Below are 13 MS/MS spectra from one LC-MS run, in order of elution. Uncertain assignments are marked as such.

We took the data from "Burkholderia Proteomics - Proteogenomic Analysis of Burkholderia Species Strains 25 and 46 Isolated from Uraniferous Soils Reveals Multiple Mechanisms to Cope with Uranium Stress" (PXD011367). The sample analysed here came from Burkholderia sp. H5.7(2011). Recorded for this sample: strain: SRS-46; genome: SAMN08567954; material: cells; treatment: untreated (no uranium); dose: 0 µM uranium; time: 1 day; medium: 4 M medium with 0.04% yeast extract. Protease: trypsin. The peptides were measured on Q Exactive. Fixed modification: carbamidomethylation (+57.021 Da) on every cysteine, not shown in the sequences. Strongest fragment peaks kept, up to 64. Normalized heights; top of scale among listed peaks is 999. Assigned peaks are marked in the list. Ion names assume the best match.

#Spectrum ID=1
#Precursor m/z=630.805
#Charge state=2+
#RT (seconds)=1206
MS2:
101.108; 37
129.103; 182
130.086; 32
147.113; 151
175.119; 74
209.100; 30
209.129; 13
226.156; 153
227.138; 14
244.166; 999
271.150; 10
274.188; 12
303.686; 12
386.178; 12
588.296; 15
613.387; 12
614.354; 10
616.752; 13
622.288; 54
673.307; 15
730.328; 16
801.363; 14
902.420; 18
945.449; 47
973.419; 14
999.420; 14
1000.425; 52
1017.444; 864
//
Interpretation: no confident match

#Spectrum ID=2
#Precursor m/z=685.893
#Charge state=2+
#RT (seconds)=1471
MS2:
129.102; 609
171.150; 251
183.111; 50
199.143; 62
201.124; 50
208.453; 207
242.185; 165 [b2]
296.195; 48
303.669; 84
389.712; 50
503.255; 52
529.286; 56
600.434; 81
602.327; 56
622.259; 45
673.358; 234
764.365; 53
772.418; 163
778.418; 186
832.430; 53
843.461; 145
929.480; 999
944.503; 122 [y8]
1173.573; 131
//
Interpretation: KLGQNKAVEDIR - about even, 60%

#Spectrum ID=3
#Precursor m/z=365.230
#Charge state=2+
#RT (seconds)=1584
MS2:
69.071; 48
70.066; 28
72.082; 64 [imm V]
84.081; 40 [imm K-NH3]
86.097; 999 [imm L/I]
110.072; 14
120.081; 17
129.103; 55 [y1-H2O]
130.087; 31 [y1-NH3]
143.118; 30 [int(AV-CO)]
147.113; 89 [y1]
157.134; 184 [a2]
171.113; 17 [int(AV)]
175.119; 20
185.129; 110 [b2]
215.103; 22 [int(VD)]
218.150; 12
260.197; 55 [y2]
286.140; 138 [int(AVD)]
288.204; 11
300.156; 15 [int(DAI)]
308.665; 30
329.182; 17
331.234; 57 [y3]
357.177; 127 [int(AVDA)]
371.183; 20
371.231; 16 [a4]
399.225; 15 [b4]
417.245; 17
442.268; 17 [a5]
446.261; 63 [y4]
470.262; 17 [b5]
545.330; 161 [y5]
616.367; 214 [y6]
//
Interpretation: IAVDAIK - highly likely, 95%
Modifications: none; Cleavages seen: 6 of 6; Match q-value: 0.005

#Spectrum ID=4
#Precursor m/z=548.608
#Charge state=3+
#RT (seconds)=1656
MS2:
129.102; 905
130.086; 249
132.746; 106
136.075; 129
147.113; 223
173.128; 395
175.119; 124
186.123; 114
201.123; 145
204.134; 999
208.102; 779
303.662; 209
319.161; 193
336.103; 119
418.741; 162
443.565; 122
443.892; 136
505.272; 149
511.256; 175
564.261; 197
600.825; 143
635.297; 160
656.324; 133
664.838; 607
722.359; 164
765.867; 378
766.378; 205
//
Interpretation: not identified

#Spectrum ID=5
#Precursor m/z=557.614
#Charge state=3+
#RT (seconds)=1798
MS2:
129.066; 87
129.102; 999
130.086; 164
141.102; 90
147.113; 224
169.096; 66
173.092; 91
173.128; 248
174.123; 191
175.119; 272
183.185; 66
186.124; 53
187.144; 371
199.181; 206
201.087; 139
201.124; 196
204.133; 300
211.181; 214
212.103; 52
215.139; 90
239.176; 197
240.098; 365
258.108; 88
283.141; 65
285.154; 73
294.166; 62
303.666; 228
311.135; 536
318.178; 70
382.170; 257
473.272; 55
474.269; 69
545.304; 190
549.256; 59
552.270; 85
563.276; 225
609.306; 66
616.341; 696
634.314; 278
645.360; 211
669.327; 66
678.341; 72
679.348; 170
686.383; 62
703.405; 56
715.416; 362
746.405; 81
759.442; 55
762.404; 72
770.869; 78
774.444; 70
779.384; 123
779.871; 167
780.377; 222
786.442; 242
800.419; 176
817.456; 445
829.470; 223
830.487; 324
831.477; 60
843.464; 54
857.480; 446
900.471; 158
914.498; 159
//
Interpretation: not identified

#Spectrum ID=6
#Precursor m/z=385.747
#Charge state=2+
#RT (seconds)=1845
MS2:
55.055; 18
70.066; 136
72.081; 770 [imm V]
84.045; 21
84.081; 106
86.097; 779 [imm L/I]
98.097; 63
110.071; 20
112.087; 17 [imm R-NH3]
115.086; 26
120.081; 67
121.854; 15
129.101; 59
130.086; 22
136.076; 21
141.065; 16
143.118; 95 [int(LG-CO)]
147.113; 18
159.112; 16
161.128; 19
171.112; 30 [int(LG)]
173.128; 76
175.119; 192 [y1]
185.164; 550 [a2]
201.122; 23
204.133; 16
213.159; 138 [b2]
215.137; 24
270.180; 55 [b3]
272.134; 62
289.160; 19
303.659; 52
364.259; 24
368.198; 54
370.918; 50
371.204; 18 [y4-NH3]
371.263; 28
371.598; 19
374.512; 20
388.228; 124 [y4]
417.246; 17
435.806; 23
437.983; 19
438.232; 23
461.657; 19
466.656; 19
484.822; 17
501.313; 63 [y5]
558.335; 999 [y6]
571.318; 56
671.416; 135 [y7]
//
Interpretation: VLGIAAAR - more likely than not, 80%

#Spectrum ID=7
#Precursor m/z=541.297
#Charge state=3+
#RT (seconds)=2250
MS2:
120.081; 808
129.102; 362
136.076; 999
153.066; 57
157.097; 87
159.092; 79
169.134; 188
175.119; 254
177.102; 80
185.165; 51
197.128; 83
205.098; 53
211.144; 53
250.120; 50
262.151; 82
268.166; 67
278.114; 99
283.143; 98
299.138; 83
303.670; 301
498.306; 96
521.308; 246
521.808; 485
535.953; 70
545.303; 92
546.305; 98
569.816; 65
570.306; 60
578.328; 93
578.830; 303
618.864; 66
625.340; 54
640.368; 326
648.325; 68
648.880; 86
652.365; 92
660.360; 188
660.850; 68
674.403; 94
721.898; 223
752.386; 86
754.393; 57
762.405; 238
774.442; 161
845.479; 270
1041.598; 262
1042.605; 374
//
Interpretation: unidentified

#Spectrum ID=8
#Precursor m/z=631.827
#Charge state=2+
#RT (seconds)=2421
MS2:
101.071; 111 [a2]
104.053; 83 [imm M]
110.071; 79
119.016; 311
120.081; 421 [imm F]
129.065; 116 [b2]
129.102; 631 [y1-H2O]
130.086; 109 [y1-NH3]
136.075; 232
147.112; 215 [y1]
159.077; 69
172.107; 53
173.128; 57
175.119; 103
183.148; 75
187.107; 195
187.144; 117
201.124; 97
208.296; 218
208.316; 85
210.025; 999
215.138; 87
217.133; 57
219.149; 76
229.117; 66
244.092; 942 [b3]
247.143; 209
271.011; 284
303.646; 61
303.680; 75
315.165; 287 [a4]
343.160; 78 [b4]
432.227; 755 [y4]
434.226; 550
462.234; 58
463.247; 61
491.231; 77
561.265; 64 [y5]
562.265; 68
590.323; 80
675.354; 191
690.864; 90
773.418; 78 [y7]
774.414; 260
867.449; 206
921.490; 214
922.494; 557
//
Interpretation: AGDVFVIEPGMK - highly likely, 95%
Modifications: none; Cleavages seen: 7 of 11; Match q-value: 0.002

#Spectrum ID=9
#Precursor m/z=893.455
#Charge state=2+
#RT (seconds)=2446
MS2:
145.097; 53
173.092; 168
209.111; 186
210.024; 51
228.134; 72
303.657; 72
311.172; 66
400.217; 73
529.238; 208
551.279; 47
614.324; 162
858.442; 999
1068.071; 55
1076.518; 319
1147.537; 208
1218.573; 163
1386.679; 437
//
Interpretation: no confident match

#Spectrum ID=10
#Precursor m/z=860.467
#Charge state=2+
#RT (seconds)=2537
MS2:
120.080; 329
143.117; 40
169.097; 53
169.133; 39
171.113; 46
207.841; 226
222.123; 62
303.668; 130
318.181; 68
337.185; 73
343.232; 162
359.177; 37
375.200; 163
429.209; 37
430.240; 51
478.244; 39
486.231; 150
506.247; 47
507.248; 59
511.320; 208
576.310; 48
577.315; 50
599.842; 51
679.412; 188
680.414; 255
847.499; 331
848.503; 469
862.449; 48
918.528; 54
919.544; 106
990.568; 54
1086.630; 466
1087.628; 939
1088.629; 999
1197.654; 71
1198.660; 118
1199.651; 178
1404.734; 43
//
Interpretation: unknown

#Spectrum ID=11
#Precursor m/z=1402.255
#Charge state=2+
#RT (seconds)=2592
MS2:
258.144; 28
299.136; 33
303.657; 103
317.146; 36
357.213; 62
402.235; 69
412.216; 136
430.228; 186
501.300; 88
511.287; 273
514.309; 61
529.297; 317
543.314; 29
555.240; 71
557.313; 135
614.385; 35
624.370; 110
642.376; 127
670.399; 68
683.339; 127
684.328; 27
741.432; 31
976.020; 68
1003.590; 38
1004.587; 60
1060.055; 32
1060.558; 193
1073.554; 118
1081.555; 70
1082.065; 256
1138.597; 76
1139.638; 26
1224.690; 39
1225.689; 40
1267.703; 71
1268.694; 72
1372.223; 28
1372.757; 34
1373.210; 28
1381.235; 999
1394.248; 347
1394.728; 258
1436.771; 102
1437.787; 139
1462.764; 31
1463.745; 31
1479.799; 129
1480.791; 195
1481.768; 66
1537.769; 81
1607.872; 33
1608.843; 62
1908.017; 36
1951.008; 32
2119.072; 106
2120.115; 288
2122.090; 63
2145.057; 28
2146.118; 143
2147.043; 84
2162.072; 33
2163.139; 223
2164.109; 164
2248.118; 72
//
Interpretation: no confident match

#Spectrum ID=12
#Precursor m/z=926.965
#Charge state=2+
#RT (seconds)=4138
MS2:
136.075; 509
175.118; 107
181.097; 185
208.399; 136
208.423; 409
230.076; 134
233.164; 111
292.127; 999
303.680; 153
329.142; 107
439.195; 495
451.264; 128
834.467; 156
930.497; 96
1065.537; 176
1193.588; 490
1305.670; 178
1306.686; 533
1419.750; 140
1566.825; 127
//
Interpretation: unidentified

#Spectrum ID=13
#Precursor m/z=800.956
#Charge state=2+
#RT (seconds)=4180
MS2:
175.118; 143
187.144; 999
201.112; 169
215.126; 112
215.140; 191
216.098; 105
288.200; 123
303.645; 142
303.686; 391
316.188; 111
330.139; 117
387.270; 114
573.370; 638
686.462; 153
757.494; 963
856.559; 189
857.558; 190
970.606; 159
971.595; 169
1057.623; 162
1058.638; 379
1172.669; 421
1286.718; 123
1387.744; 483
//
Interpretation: unknown